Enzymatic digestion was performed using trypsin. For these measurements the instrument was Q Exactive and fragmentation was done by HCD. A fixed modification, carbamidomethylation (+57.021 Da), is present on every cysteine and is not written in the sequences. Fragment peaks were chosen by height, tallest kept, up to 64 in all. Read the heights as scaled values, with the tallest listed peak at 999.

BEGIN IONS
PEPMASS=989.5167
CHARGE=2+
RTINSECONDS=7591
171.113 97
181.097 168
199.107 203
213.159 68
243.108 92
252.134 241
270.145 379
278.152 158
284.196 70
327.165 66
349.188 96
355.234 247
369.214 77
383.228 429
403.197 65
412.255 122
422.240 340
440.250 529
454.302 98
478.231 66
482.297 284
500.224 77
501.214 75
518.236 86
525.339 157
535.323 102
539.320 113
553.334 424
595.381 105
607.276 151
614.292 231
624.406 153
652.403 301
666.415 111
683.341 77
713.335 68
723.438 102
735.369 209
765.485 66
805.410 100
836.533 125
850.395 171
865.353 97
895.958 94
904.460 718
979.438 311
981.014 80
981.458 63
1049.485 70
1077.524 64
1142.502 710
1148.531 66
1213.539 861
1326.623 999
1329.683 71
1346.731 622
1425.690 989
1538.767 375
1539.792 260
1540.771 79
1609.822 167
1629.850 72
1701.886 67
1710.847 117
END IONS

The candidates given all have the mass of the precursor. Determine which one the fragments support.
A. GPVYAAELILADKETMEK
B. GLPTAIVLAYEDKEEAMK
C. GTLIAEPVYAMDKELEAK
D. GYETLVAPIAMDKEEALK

B fits best. The number of matched b and y ions is 0 for A, 22 for B, 0 for C and 0 for D.

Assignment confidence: secure, 99%
Fragment ions: 171.113 -> b2+, 181.097 -> PT-H2O internal, 199.107 -> PT internal, 213.159 -> IV internal, 252.134 -> PTA-H2O internal, 270.145 -> PTA internal, 278.152 -> y2+, 284.196 -> AIV internal, 349.188 -> y3+, 369.214 -> b4+, 383.228 -> LPTA internal, 412.255 -> a5+, 422.240 -> b5-H2O+, 440.250 -> b5+, 478.231 -> y4+, 482.297 -> PTAIV internal, 525.339 -> a6+, 535.323 -> b6-H2O+, 553.334 -> b6+, 595.381 -> PTAIVL internal, 607.276 -> y5+, 624.406 -> a7+, 652.403 -> b7+, 735.369 -> y6+, 765.485 -> b8+, 805.410 -> y14++, 850.395 -> y7+, 904.460 -> y16++, 979.438 -> y8+, 1142.502 -> y9+, 1213.539 -> y10+, 1326.623 -> y11+, 1425.690 -> y12+, 1538.767 -> y13+, 1609.822 -> y14+, 1710.847 -> y15+